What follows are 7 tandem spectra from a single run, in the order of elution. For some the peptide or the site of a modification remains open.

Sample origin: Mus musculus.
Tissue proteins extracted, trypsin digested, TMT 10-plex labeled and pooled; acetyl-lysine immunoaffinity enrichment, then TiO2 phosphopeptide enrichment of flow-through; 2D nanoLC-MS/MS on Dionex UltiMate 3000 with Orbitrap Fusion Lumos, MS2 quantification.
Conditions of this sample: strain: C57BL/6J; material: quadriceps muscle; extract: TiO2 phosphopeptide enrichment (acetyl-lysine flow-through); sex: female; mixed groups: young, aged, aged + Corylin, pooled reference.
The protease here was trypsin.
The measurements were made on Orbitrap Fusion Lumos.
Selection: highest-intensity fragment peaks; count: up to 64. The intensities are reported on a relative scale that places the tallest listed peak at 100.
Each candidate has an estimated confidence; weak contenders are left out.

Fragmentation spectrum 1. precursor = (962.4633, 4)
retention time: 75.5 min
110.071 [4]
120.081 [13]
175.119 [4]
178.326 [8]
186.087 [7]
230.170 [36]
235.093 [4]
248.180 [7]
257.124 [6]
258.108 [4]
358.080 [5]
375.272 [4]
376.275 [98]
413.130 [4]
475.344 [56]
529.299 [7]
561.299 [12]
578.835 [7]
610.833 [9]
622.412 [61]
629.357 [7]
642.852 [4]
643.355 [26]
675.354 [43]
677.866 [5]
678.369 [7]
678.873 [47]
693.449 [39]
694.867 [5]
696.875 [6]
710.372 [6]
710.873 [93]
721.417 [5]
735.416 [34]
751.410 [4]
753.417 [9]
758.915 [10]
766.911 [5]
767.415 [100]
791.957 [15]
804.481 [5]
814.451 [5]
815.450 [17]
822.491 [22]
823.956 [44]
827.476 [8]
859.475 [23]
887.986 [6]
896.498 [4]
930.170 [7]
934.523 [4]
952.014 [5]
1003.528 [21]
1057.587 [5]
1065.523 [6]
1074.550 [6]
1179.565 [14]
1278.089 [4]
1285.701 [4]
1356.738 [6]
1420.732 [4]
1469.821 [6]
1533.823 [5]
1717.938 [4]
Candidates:
* [+229.1629]-M[+15.9949]K[+229.1629]EEEVEALLAGQEDSN[+0.9840]GC[+45.9877]INY[+79.9663]EAFVK[+229.1629] (prob. 0.65)
* [+229.1629]-M[+15.9949]K[+229.1629]EEEVEALLAGQEDSNGC[+45.9877]INY[+79.9663]EAFVK[+229.1629] with an M+1 precursor (prob. 0.25)
A deamidated peptide is hard to tell from a heavier isotope of the unmodified one.
Fragment annotation under the best match: imm(F) = 120.081, internal GQ = 186.087, cleaved tag = 230.170, internal AGQ = 257.124, internal QE = 258.108, internal NY[+79.9663] = 358.080, y1 = 376.275, y2 = 475.344, b5++ = 561.299, b6++ = 610.833, y3 = 622.412, b7++ = 675.354, y4 = 693.449, b8++ = 710.873, b9++ = 767.415, y5-H2O = 804.481, b10-NH3++ = 815.450, y5 = 822.491, b10++ = 823.956, b11++ = 859.475, b12++ = 887.986, b13++ = 952.014, b5-CH4SO = 1057.587, y6 = 1065.523, y7 = 1179.565, b19++ = 1278.089, b7-CH4SO = 1285.701, b8-CH4SO = 1356.738, b8 = 1420.732, b9-CH4SO = 1469.821, b9 = 1533.823, b11 = 1717.938

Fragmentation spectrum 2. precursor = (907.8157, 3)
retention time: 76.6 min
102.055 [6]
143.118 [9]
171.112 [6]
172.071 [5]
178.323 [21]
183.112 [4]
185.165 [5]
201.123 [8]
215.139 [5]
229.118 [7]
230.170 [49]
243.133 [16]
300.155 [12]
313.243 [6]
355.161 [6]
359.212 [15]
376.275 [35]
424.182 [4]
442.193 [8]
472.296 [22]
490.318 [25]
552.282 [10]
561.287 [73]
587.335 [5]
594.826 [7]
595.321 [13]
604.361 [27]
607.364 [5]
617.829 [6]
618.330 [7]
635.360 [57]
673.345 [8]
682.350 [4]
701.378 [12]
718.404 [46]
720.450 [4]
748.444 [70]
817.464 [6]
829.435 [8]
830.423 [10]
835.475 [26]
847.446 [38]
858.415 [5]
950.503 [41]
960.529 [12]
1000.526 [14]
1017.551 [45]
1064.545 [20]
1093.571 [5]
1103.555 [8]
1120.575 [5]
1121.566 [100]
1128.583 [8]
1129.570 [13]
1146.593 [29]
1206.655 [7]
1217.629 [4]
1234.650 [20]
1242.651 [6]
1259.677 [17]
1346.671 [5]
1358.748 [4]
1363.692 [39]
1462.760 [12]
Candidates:
* [+229.1629]-ELYLSN[+0.9840]NGIEVIEGLENNNK[+229.1629] (prob. 0.85)
* [+229.1629]-ELYLSNN[+0.9840]GIEVIEGLENNNK[+229.1629] (prob. 0.10)
Localization is not certain.
Fragment annotation under the best match: imm(E) = 102.055, internal GI-CO = 143.118, internal GI = 171.112, internal NG = 172.071, internal LS-H2O = 183.112, internal LS = 201.123, internal IE-CO = 215.139, internal EV = 229.118, cleaved tag = 230.170, internal IE = 243.133, internal GIE = 300.155, b1 = 359.212, y1 = 376.275, b2 = 472.296, y2 = 490.318, y3-NH3 = 587.335, y3 = 604.361, a3 = 607.364, b3 = 635.360, y4-NH3 = 701.378, y4 = 718.404, a4 = 720.450, b4 = 748.444, b5-H2O = 817.464, y5-NH3 = 830.423, b5 = 835.475, y5 = 847.446, b6 = 950.503, y6 = 960.529, y7-NH3 = 1000.526, y7 = 1017.551, b7 = 1064.545, a8 = 1093.571, b8-H2O = 1103.555, b8 = 1121.566, y8-H2O = 1128.583, y8-NH3 = 1129.570, y8 = 1146.593, a9 = 1206.655, b9-NH3 = 1217.629, b9 = 1234.650, y9-NH3 = 1242.651, y9 = 1259.677, b10-NH3 = 1346.671, y10 = 1358.748, b10 = 1363.692, b11 = 1462.760

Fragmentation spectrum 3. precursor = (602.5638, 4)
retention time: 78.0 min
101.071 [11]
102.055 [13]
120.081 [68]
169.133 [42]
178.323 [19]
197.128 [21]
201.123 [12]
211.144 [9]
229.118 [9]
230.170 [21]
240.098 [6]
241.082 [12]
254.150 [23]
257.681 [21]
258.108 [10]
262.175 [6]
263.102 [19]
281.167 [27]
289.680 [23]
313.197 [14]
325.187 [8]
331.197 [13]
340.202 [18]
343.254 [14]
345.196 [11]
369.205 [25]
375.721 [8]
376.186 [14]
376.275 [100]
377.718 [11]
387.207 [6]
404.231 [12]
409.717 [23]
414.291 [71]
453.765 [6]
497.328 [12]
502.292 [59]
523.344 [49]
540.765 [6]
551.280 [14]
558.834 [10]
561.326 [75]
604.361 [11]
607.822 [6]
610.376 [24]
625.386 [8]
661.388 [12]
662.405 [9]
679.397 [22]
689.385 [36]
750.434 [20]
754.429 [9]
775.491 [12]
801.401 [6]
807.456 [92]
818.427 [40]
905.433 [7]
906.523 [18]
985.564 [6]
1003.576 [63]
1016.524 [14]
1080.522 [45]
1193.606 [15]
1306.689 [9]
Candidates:
* [+229.1629]-LAMQEFMILPVGAS[+79.9663]SFK[+229.1629] (prob. 0.98)
Fragment annotation: imm(Q) = 101.071, imm(E) = 102.055, imm(F) = 120.081, internal PV-CO = 169.133, internal PV = 197.128, internal LP = 211.144, cleaved tag = 230.170, internal QE-H2O = 240.098, internal PVG = 254.150, internal QE = 258.108, y2++ = 262.175, internal PVGA = 325.187, y4-H3PO4++ = 340.202, b1 = 343.254, y5-H3PO4++ = 375.721, y1 = 376.275, y6-H3PO4++ = 404.231, b2 = 414.291, y7-H3PO4++ = 453.765, y8-H3PO4++ = 502.292, y2 = 523.344, y8++ = 551.280, y9-H3PO4++ = 558.834, y9++ = 607.822, y3 = 610.376, y4-H3PO4 = 679.397, y5-H3PO4 = 750.434, y12-H3PO4++ = 754.429, y6-H3PO4 = 807.456, y6 = 905.433, y7-H3PO4 = 906.523, y8-H3PO4 = 1003.576

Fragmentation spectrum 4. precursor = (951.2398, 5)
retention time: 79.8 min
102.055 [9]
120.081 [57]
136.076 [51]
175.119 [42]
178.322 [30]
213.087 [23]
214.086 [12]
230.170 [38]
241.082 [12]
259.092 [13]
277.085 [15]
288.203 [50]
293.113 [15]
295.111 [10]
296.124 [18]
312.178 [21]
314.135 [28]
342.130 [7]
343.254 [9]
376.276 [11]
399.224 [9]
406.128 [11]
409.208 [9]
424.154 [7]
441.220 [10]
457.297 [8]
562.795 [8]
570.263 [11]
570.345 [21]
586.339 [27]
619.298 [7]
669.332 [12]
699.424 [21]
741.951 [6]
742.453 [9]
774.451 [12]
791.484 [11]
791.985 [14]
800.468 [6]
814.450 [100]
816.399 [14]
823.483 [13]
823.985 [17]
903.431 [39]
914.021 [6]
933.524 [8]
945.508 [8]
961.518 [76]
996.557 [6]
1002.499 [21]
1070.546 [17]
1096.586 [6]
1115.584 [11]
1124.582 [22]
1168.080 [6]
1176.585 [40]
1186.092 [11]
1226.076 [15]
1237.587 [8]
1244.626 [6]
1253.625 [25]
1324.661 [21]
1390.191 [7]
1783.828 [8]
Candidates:
* [+229.1629]-LNEIDFYEAFMEEPMTIPDK[+229.1629]PNS[+79.9663]EEEIVSFVEEHR (prob. 0.99)
Fragment annotation: imm(E) = 102.055, imm(F) = 120.081, imm(Y) = 136.076, y1 = 175.119, internal PD = 213.087, cleaved tag = 230.170, internal EE-H2O = 241.082, internal EE = 259.092, internal YE = 293.113, y2 = 312.178, b1 = 343.254, y3 = 441.220, b2 = 457.297, y4 = 570.263, internal PDK[+229.1629] = 570.345, b3 = 586.339, y5 = 669.332, b4 = 699.424, b5 = 814.450, y6 = 816.399, y7 = 903.431, a6 = 933.524, b6 = 961.518, y8 = 1002.499, y16-H3PO4++ = 1070.546, a7 = 1096.586, y9 = 1115.584, b7 = 1124.582, y18-H3PO4++ = 1176.585, y10 = 1244.626, b8 = 1253.625, b9 = 1324.661

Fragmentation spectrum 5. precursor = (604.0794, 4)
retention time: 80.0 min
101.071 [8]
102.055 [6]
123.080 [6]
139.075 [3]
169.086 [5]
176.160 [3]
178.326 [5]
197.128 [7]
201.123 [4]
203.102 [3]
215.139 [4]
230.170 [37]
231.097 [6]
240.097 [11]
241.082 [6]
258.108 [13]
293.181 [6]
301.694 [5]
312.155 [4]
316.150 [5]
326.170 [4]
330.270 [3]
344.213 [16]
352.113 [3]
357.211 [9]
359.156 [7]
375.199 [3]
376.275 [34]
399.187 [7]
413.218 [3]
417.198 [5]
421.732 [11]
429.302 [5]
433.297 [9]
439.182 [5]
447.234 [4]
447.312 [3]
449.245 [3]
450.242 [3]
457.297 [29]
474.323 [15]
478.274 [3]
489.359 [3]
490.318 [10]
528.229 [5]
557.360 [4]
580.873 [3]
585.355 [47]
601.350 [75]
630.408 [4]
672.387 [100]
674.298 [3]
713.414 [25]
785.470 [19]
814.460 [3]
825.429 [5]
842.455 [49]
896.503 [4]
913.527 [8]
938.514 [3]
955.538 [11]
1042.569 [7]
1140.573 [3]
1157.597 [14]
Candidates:
* [+229.1629]-NLQQEISDLTEQIAE[-18.0106]GGK[+229.1629] (prob. 0.90)
Fragment annotation: imm(Q) = 101.071, imm(E) = 102.055, internal LT-H2O = 197.128, internal IS = 201.123, internal TE-CO = 203.102, internal LT = 215.139, cleaved tag = 230.170, internal TE = 231.097, internal AE[-18.0106]G = 240.097, internal QE = 258.108, internal ISD = 316.150, b1 = 344.213, internal TEQ = 359.156, y1 = 376.275, internal SDLT = 417.198, a2 = 429.302, y2 = 433.297, b2 = 457.297, y3 = 490.318, a3 = 557.360, b3 = 585.355, y4 = 601.350, y5 = 672.387, b4 = 713.414, y6 = 785.470, a5 = 814.460, b5-NH3 = 825.429, b5 = 842.455, y7-NH3 = 896.503, y7 = 913.527, b6-NH3 = 938.514, b6 = 955.538, b7 = 1042.569, b8-NH3 = 1140.573, b8 = 1157.597

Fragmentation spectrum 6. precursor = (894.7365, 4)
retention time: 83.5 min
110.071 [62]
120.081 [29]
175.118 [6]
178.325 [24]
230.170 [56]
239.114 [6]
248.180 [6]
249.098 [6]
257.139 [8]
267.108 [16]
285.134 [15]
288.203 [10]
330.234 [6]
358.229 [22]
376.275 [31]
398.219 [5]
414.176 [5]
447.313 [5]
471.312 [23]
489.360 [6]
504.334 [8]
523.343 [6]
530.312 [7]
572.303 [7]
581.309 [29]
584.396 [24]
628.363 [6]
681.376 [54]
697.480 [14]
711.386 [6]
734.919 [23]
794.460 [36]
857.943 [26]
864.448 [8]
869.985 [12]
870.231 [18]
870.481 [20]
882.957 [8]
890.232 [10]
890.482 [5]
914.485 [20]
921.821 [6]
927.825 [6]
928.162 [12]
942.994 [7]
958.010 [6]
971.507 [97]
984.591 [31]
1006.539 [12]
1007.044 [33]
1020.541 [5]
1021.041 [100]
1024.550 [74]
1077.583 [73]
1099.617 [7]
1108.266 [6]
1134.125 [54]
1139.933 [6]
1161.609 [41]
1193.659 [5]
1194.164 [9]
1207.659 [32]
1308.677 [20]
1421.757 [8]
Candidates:
* [+229.1629]-QLLLTADDRVNPC[+45.9877]IGGVILFHE[+14.0157]TLYEK[+229.1629] (prob. 0.45)
* [+229.1629]-QLLLTADDRVNPC[+45.9877]IGGVILFHETLYE[+14.0157]K[+229.1629] (prob. 0.45)
Localization is not certain.
Fragment annotation under the best match: imm(H) = 110.071, imm(F) = 120.081, cleaved tag = 230.170, internal FH-CO = 257.139, internal FH = 285.134, a1 = 330.234, b1 = 358.229, y1 = 376.275, internal LFH = 398.219, b2 = 471.312, b3 = 584.396, b9++ = 628.363, b4 = 697.480, b11++ = 734.919, b13++ = 857.943, precursor-H2O++++ = 890.232, precursor-NH3++++ = 890.482, b14++ = 914.485, b15++ = 942.994, b16++ = 971.507, b7 = 984.591, b17++ = 1021.041, b25+++ = 1024.550, b18++ = 1077.583, b8 = 1099.617, b19++ = 1134.125, b20++ = 1207.659

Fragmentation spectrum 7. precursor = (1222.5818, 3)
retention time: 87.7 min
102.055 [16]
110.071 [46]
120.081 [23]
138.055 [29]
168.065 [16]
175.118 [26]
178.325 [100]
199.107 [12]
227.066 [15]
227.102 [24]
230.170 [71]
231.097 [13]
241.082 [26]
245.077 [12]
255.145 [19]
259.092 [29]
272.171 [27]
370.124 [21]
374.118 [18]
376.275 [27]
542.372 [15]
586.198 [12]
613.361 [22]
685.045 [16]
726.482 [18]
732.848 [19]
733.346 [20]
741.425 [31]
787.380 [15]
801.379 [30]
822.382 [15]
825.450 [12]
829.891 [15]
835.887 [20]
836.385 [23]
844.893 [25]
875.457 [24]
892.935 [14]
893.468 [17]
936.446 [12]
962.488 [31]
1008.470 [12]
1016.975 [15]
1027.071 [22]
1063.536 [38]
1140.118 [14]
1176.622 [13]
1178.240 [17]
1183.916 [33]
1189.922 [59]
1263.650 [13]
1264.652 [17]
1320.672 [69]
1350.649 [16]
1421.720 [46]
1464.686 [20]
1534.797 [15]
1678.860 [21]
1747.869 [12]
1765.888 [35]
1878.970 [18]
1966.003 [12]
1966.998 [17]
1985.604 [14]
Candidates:
* [+229.1629]-ARSSFDS[+79.9663]STAENHSLSGSLTGSLTGSTLSSASPR with an M+1 precursor (prob. 0.35)
* [+229.1629]-ARSSFDSS[+79.9663]TAENHSLSGSLTGSLTGSTLSSASPR with an M+1 precursor (prob. 0.20)
* [+229.1629]-ARSS[+79.9663]FDSSTAENHSLSGSLTGSLTGSTLSSASPR with an M+1 precursor (prob. 0.15)
* [+229.1629]-ARSSFDSST[+79.9663]AENHSLSGSLTGSLTGSTLSSASPR with an M+1 precursor (prob. 0.10)
Localization is not certain.
Fragment annotation under the best match: imm(E) = 102.055, imm(H) = 110.071, imm(F) = 120.081, y1 = 175.118, cleaved tag = 230.170, y2-NH3 = 255.145, y2 = 272.171, b4-H2O = 613.361, b12-H3PO4++ = 732.848, b12-H3PO4++ isotope = 733.346, b13-H3PO4++ = 801.379, b14-H3PO4++ = 844.893, b6-H2O = 875.457, b6 = 893.468, y10 = 962.488, b18-H3PO4++ = 1016.975, y11 = 1063.536, y12 = 1176.622, y13 = 1263.650, y13 isotope = 1264.652, y14 = 1320.672, b11-H3PO4 = 1350.649, y15 = 1421.720, b12-H3PO4 = 1464.686, y16 = 1534.797, y18 = 1678.860, y19-H2O = 1747.869, y19 = 1765.888, y20 = 1878.970, y21 = 1966.003, y21 isotope = 1966.998